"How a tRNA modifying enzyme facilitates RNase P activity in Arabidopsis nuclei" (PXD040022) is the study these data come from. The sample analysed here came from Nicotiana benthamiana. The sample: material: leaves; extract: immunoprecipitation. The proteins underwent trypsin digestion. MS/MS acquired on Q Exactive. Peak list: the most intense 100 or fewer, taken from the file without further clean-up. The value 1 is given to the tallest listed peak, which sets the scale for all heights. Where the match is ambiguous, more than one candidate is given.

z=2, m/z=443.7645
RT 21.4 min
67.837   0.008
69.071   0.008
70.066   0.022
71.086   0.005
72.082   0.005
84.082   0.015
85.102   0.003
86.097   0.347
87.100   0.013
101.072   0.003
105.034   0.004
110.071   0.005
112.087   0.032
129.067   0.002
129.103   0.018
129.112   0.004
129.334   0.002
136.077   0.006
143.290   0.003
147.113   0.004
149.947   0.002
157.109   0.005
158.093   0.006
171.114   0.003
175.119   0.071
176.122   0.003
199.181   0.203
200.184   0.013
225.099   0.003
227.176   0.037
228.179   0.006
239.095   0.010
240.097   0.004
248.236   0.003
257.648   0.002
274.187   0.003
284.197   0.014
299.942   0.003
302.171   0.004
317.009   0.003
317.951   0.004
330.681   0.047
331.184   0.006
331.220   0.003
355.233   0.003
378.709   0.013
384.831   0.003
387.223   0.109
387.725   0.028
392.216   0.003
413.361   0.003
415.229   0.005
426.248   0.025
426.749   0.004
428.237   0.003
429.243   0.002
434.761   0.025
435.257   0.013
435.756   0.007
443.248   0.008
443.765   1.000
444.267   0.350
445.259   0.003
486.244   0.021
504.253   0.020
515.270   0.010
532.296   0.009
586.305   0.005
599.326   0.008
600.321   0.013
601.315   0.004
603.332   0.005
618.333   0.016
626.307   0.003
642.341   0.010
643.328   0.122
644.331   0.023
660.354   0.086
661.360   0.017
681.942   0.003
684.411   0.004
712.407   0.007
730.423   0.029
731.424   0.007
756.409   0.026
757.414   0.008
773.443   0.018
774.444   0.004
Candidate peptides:
* IIGASNRR | secure
Modified residues: none
Precursor mass error: -0.0 ppm
Explained intensity: 89%
Bond coverage: 6 of 7
From protein: Large ribosomal subunit protein uL14c (rpl14, Q3C1L9)
Protein positions: 24-31
Measured neutral mass: 885.514 Da
Peak annotations: imm L/I (86.097) | imm L/I isotope (87.100) | GA-CO internal (101.072) | imm R-NH3 (112.087) | GA internal (129.067) | imm R (129.112) | y(1)-H2O (157.109) | y(1)-NH3 (158.093) | IG internal (171.114) | y(1) (175.119) | y(1) isotope (176.122) | a(2) (199.181) | a(2) isotope (200.184) | b(2) (227.176) | b(2) isotope (228.179) | y(4)-H2O^2 (257.648) | b(3) (284.197) | y(5)^2 (302.171) | y(6)^2 (330.681) | y(6)^2 isotope (331.184) | y(2) (331.220) | b(4) (355.233) | y(7)-NH3^2 (378.709) | y(7)^2 (387.223) | y(7)^2 isotope (387.725) | y(3)-NH3 (428.237) | precursor-H2O^2 (434.761) | precursor^2 (443.765) | precursor^2 isotope (444.267) | y(4)-NH3 (515.270) | y(4) (532.296) | y(5)-NH3 (586.305) | y(5) (603.332) | y(6)-H2O (642.341) | y(6)-NH3 (643.328) | y(6)-NH3 isotope (644.331) | y(6) (660.354) | y(6) isotope (661.360) | a(7) (684.411) | b(7) (712.407) | y(7)-NH3 (756.409) | y(7)-NH3 isotope (757.414) | y(7) (773.443) | y(7) isotope (774.444)